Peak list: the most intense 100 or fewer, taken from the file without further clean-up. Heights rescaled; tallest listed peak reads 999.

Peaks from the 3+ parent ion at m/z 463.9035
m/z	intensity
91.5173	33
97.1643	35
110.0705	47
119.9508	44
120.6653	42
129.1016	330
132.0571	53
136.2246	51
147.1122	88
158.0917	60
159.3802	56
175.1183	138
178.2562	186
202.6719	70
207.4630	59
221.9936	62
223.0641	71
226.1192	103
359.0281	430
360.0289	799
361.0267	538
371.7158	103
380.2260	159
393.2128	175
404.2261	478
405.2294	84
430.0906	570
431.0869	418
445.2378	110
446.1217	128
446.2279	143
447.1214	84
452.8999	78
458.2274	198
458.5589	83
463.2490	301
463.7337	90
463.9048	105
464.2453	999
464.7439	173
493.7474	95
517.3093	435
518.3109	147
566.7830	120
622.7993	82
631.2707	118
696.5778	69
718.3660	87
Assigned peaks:
- 175.1183: y1 +R
- 404.2261: y3 +TQ
- 517.3093: y4 +L
- 380.2260: y6^2 +NK
- 566.7830: y9^2 +EED
- 493.7474: b8^2
- 158.0917: y1-NH3
- 371.7158: y6-NH3^2
- 622.7993: y10-NH3^2
- 458.2274: precursor-NH3^3
- 463.9048: precursor^3
- 405.2294: y3 iso1
- 458.5589: precursor-NH3^3 iso1
- 518.3109: y4 iso1
Top candidate: KEEEDNKLTQR
Conf.: 0.99
Close rivals: -
Chemical formula: C56H96N18O23
Theoretical neutral mass: 1388.6896 Da
Share of listed intensity explained: 26%
Cleavages seen: 5 of 10
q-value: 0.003
Order not shown by the fragments: K1-E2, E3-D5, N6-K7, T9-Q10

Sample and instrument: enzyme=trypsin. Fragmentation used: HCD.